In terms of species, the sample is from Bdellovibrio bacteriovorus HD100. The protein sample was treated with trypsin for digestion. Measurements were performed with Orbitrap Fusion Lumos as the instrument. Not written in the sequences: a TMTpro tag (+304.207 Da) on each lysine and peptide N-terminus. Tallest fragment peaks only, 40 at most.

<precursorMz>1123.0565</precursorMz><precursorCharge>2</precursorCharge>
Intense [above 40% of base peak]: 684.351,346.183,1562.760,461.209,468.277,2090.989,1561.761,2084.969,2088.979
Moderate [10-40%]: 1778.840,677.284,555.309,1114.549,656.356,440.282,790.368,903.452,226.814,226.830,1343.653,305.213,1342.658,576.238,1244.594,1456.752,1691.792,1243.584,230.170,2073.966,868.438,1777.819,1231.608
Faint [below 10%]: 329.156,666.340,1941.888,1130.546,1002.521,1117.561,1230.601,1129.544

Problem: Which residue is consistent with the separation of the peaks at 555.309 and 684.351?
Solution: Difference 129.042, in line with glutamate (E) (residue mass 129.043).

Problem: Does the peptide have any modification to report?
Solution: No, none to report.

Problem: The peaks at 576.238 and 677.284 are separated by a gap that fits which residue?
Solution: The gap is 101.046, which matches threonine (T), residue mass 101.048.

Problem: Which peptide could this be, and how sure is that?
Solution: YSEPSFNNVIITDDNGR
How sure: very high
Competing matches: -

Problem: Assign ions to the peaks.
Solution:
tag ion	305.21
y3-NH3	329.16
y3	346.18
a1	440.28
y4	461.21
b1	468.28
b2	555.31
y5	576.24
a3	656.36
b3-H2O	666.34
y6	677.28
b3	684.35
y7	790.37
b5	868.44
y8	903.45
y9	1002.52
parent-NH3(2+)	1114.55
b7	1129.54
b7 M+1	1130.55
y11	1230.60
y11 M+1	1231.61
b8	1243.58
b8 M+1	1244.59
b9	1342.66
b9 M+1	1343.65
y14	1561.76
y16	1777.82

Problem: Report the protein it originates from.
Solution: Prepilin-type N-terminal cleavage/methylation domain-containing protein (Bd2724, Q6MJP6), residues 65 to 81.